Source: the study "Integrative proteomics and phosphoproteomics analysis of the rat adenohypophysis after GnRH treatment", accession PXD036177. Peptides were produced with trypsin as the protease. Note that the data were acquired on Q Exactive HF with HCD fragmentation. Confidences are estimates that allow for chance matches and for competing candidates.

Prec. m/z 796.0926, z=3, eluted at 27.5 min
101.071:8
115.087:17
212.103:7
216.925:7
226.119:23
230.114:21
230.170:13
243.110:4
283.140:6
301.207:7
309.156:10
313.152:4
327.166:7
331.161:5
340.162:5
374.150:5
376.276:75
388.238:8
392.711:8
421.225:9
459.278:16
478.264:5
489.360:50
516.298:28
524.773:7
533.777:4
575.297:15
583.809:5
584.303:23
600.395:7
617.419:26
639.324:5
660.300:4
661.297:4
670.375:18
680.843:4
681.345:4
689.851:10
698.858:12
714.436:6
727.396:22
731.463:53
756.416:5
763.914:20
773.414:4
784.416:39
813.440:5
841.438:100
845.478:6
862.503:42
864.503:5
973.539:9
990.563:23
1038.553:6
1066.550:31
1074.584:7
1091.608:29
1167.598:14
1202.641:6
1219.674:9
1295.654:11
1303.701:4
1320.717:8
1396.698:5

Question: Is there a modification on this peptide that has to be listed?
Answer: Yep: a TMT 6/10/11-plex tag on the N-terminus and a TMT 6/10/11-plex tag on K20.

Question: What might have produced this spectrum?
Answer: [TMT6plex]-ASAGPGGGGPQTQTQMNQLK[TMT6plex] (0.99)

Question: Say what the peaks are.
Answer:
ion	m/z
y1	376.276
y2	489.360
y3	617.419
y4	731.463
y5	862.503
y6	990.563
y7	1091.608
y8	1219.674
y9	1320.717
y11^2+	773.414
b1	301.207
b2	388.238
b3	459.278
b4	516.298
b6	670.375
b7	727.396
b8	784.416
b9	841.438
b11	1066.550
b12	1167.598
b13	1295.654
b14	1396.698
y3-NH3	600.395
y4-NH3	714.436
y5-NH3	845.478
y6-NH3	973.539
y7-NH3	1074.584
y8-NH3	1202.641
y9-NH3	1303.701
a8	756.416
a9	813.440
a11	1038.553
GPG internal	212.103
PQ internal	226.119
QT internal	230.114
NQ internal	243.110
GPQ internal	283.140
PQT-H2O internal	309.156
SAGP internal	313.152
PQT internal	327.166
TQT internal	331.161
GGPQ internal	340.162
QMN internal	374.150
imm. Q	101.071
intact tag	230.170